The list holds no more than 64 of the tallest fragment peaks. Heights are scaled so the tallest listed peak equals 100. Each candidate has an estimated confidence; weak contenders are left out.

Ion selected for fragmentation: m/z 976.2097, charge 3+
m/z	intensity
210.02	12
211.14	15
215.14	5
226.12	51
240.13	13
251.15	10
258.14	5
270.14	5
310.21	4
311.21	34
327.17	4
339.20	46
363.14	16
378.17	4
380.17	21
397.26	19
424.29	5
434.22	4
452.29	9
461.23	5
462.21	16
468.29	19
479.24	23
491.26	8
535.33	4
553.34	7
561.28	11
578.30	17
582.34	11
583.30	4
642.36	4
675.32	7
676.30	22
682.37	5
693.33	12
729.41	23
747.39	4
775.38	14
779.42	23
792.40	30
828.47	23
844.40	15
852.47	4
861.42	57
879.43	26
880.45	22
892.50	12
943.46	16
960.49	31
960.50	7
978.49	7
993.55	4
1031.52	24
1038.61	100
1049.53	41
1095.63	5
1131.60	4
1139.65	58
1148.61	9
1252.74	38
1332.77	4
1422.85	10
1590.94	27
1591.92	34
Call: QNHVVDVSVAVSTPAGLITPIVFNAHIK (confidence 99%)
Mods: none
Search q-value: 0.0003
Source protein: Dihydrolipoyllysine-residue acetyltransferase component of pyruvate dehydrogenase complex, mitochondrial (Dlat, Q8BMF4)
Location: 500-527
Organism: Mus musculus
Measured neutral mass: 2925.607 Da
Marked peaks: 211.14 [int. PI], 215.14 [int. IT], 226.12 [int. PAG], 240.13 [int. SVA-H2O], 251.15 [int. HI], 258.14 [int. SVA], 270.14 [int. TPA], 310.21 [int. PIV], 327.17 [int. TPAG], 339.20 [int. PAGL], 363.14 [b3-NH3], 380.17 [b3], 397.26 [y3], 452.29 [int. PAGLI], 461.23 [b4-H2O], 462.21 [b4-NH3], 468.29 [y4], 479.24 [b4], 553.34 [int. PAGLIT], 561.28 [b5-NH3], 578.30 [b5], 582.34 [y5], 642.36 [int. PIVFNA], 675.32 [b6-H2O], 676.30 [b6-NH3], 693.33 [b6], 729.41 [y6], 775.38 [b7-NH3], 792.40 [b7], 828.47 [y7], 861.42 [b8-H2O], 879.43 [b8], 960.49 [b9-H2O], 978.49 [b9], 993.55 [b20++], 1031.52 [b10-H2O], 1038.61 [y9], 1049.53 [b10], 1139.65 [y10], 1148.61 [b11], 1252.74 [y11], 1422.85 [y13], 1590.94 [y15]

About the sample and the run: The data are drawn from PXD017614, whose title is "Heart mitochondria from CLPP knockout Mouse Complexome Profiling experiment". Taxon: Mus musculus. Experimental condition: material: heart mitochondria; extract: digitonin, BN-PAGE gel slices. Digest: trypsin. The instrument was Q Exactive. Peaks come from MaxQuant's processed lists, in which most multiply charged fragments are given as 1+.